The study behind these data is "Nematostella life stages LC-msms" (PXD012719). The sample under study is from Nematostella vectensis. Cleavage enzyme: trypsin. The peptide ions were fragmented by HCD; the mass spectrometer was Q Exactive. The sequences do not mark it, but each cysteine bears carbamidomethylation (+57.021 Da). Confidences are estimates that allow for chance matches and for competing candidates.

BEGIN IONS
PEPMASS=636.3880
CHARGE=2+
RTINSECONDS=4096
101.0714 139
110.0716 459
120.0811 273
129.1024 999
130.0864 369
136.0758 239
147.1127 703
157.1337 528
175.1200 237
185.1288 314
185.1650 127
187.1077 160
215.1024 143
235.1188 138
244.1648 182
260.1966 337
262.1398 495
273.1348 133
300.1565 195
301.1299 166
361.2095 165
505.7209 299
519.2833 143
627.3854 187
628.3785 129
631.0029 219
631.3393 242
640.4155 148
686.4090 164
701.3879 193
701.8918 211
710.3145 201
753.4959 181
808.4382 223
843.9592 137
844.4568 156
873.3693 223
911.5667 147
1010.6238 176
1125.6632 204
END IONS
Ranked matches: {"RVIGTLLGTVDK": "very likely, 90%"}
Mass error: +0.4 ppm
Share of listed intensity explained: 39%
Backbone bonds with an ion: 5 of 11
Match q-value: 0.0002
Taxon: Nematostella vectensis
Measured neutral mass: 1270.761 Da
Marked peaks:
| m/z | ion |
|---|---|
| 147.1127 | y(1) +K |
| 262.1398 | y(2) +D |
| 361.2095 | y(3) +V |
| 519.2833 | y(5) +GT |
| 640.4155 | b(6) |
| 753.4959 | b(7) +L |
| 911.5667 | b(9) +GT |
| 1010.6238 | b(10) +V |
| 1125.6632 | b(11) +D |
| 129.1024 | y(1)-H2O |
| 130.0864 | y(1)-NH3 |
| 627.3854 | prec-H2O 2+ |